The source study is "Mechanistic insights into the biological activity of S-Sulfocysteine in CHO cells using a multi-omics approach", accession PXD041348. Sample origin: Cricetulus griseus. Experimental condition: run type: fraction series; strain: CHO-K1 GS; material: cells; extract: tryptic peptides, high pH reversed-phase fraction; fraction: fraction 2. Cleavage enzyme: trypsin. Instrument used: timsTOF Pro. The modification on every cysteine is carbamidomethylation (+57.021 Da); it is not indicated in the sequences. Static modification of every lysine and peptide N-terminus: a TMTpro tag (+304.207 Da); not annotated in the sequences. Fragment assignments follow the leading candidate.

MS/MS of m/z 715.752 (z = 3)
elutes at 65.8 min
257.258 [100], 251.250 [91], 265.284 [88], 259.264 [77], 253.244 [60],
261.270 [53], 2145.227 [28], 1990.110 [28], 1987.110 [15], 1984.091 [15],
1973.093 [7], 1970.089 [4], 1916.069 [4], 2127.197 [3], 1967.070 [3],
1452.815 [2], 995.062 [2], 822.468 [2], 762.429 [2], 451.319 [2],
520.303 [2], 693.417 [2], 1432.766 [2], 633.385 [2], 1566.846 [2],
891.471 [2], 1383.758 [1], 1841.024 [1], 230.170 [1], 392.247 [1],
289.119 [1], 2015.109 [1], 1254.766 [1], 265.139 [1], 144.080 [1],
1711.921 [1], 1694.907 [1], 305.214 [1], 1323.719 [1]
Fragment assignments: 451.319 y1; 693.417 y3; 822.468 y4; 1254.766 y5; 392.247 b1; 520.303 b2; 633.385 b3; 762.429 b4; 891.471 b5; 1452.815 b7; 1566.846 b8; 1694.907 b9; 2145.227 precursor; 305.214 cleaved tag
Best candidate: SQLEEKENQK, fairly high, 90%
Modifications: only the fixed ones
Elemental formula: C74[13C]21H160N18[15N]6O30
Monoisotopic mass: 2144.2259 Da
Explained intensity: 8%
Bond coverage: 9 of 9
Species: Cricetulus griseus
Precursor neutral mass: 2144.234 Da
Residues whose order the peaks leave open: none